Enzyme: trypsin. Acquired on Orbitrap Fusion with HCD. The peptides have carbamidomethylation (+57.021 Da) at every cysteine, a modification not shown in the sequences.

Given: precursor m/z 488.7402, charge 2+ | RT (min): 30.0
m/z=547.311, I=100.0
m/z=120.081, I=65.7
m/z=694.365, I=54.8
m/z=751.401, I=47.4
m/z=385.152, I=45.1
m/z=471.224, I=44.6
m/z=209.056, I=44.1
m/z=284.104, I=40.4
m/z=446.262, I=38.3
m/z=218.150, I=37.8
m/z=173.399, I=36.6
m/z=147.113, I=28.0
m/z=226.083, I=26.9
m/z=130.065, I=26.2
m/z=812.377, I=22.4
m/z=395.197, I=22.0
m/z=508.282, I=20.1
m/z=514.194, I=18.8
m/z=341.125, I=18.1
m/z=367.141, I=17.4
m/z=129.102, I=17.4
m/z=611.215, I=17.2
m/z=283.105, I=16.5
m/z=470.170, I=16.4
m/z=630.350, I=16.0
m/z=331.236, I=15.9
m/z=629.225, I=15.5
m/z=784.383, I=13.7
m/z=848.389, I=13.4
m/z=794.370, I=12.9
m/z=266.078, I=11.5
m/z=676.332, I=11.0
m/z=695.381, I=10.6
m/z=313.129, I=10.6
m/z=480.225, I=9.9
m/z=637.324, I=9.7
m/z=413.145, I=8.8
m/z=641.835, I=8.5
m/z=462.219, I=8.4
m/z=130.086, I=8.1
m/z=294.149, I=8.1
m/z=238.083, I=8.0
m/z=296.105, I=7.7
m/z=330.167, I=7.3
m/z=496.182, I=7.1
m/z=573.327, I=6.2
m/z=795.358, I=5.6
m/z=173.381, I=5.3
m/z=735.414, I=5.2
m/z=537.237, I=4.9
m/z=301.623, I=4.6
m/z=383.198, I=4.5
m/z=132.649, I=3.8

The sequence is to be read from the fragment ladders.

At charge 2+, a precursor m/z of 488.7402 gives a neutral mass of 975.466 Da.

The y series goes from the C-terminus, and its starting value is water plus a proton (19.018):
y1 147.113: +128.095 = K
y2 218.150: +71.037 = A
y3 331.236: +113.086 = L/I
y4 446.262: +115.026 = D
y5 547.311: +101.049 = T
y7 751.401: +204.090 = possibly F + G
MH+ minus the last y ion: 225.07 = a gap, left open

b series, N-terminal residue first, counted from a proton (1.007):
b? 226.083: +225.076 = a gap, left open
b? 283.105: +57.022 = G

Joining the ladders at b 283.105 and y 547.311: 147.06 = F

Sequence with mass gaps: (225.076 Da)GFTDLAK. L stands for leucine or isoleucine, which have the same mass.

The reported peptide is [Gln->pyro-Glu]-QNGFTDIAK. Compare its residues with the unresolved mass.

Gap 225.076 -> [Gln->pyro-Glu]-QN (225.075)
Calculated mass 975.466 Da; observed 975.466 Da.

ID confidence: 99%
Annotation: 120.081 -> F immonium; 129.102 -> y1-H2O; 130.086 -> y1-NH3; 147.113 -> y1; 209.056 -> b2-NH3; 218.150 -> y2; 226.083 -> b2; 266.078 -> b3-NH3; 283.105 -> b3; 330.167 -> internal TDI; 331.236 -> y3; 413.145 -> b4-NH3; 446.262 -> y4; 480.225 -> parent-NH3²⁺; 514.194 -> b5-NH3; 547.311 -> y5; 629.225 -> b6-NH3; 751.401 -> y7